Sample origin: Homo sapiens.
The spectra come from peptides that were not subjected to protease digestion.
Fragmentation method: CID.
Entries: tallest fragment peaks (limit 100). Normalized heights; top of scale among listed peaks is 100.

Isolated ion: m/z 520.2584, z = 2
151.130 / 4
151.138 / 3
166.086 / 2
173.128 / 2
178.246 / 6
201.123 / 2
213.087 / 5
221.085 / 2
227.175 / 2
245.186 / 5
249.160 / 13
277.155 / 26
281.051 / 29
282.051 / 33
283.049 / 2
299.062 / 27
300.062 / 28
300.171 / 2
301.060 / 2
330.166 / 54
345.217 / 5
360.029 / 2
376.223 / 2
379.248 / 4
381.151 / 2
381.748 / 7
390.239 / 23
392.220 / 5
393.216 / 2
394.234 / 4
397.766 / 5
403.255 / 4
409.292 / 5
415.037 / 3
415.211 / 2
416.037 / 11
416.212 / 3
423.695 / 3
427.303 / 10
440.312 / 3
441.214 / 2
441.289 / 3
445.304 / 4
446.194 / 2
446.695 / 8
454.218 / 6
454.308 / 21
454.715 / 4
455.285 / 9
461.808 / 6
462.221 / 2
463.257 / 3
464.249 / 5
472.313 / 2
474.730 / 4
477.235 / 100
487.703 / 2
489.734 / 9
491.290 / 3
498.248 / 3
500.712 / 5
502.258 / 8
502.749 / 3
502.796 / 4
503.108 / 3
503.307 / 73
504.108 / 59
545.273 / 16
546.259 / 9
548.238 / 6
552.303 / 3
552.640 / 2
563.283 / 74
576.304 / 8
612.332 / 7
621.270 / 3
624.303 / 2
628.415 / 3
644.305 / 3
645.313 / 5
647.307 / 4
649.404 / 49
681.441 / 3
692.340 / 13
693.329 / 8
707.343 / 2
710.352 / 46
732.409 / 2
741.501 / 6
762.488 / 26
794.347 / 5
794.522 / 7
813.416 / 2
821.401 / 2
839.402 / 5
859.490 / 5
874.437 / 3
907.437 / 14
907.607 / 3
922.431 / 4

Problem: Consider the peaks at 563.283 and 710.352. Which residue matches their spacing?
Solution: Observed difference: 147.069. Matching residue: phenylalanine (F). Residue mass: 147.068.

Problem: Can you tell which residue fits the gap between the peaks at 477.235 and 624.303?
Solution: For a gap of 147.068, the match is phenylalanine (F), with residue mass 147.068.

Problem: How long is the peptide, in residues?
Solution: The peptide has 9 residues.

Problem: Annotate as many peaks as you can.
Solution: y3 330.166; y4 477.235; y5 624.303; b2 201.123; b4 416.212; b5 563.283; b6 710.352; b8 922.431; b5-H2O 545.273; b5-NH3 546.259; b6-H2O 692.340; b6-NH3 693.329; a2 173.128

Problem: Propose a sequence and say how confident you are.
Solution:
#1 SLTNFFPDV (99%)

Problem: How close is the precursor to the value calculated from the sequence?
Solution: The calculated value is m/z 520.2584, and the resulting error is 0.0 ppm.

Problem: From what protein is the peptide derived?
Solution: CREB-regulated transcription coactivator 3 (CRTC3, Q6UUV7), residues 492 to 500.

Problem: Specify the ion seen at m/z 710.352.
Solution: Identity of m/z 710.352: b6 - the first 6 residues (SLTNFF), charge 1+.

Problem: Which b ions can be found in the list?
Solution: b2, b4, b5, b6 and b8.